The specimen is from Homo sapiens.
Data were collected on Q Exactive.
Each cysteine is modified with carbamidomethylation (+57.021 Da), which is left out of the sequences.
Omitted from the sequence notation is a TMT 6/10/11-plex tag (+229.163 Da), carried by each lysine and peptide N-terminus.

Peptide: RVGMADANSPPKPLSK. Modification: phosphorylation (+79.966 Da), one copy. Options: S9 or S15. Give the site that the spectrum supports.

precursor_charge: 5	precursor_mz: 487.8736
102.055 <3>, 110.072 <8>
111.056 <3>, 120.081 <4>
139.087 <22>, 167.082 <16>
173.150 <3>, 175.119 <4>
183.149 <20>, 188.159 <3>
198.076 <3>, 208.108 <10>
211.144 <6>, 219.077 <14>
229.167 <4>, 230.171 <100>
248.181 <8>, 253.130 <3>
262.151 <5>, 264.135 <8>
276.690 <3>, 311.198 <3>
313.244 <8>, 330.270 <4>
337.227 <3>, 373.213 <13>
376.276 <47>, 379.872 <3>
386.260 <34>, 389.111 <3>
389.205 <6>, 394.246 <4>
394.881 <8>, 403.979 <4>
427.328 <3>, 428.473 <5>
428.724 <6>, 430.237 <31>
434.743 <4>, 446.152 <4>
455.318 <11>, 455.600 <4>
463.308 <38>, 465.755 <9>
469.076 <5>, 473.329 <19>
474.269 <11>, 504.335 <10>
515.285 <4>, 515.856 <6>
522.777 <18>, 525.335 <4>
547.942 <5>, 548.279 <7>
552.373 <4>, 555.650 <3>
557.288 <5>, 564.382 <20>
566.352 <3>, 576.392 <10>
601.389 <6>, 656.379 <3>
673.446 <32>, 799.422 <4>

The location is S9: RVGMADANS(ph)PPKPLSK. Checked against y2 at 463.308, y6^2 at 564.382 and y4 at 673.446: S9 fits, no fit for S15.

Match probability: 99%
Interpreted peaks: y1 +K at 376.276 | y2 +S at 463.308 | y3 +L at 576.392 | y4 +P at 673.446 | y4^2 at 337.227 | y5^2 +K at 515.856 | y6^2 +P at 564.382 | b6^2 at 430.237 | b7^2 +A at 465.755 | b8^2 +N at 522.777 | b3-NH3 at 525.335 | b4-NH3 at 656.379 | b9-H3PO4^2 at 557.288 | int(PPK) at 552.373 | cleaved tag at 230.171